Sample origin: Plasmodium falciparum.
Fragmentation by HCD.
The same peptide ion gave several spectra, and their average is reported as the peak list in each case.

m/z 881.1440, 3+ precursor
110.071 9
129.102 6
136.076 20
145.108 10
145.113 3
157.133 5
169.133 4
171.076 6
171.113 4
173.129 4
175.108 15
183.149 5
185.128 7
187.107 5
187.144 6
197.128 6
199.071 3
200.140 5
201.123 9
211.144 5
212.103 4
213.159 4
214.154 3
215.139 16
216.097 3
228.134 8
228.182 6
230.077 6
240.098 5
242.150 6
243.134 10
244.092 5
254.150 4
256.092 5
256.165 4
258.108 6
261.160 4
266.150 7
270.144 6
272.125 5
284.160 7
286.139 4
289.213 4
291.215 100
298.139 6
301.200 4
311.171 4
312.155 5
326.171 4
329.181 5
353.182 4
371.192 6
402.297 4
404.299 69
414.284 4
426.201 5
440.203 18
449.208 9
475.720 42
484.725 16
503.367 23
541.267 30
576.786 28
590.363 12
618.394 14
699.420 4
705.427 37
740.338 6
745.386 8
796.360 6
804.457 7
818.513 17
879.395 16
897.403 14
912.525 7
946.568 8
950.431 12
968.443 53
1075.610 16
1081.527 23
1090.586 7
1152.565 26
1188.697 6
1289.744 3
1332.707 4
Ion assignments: 291.215 = y1 | 404.299 = y2 | 503.367 = y3 | 618.394 = y4 | 705.427 = y5 | 818.513 = y6 | 946.568 = y7 | 1075.610 = y8 | 1188.697 = y9 | 1289.744 = y10 | 796.360 = b7 | 897.403 = b8 | 968.443 = b9 | 1081.527 = b10 | 1152.565 = b11 | 879.395 = b8-H2O | 950.431 = b9-H2O | 157.133 = AI-CO internal | 173.129 = LS-CO internal | 185.128 = AI internal | 187.144 = TL-CO internal | 197.128 = TL-H2O internal | 201.123 = LS internal | 213.159 = VI internal | 214.154 = QI-CO internal | 215.139 = TL internal | 240.098 = EQ-H2O internal | 242.150 = QI internal | 243.134 = LE internal | 256.165 = AIA internal | 258.108 = EQ internal | 311.171 = QIS-H2O internal | 329.181 = QIS internal | 353.182 = LEQ-H2O internal | 371.192 = LEQ internal | 145.108 = intact tag
Sequences that fit:
* [+144.1021]-GTSSFDGTAIALSTLEQISDVIK[+144.1021] (99%)
Modified residues: an iTRAQ 4-plex tag on the N-terminus and an iTRAQ 4-plex tag on K23; Matched intensity: 59%; Cleavages seen: 15 of 22; Order not shown by the fragments: G1-G7, L12-S13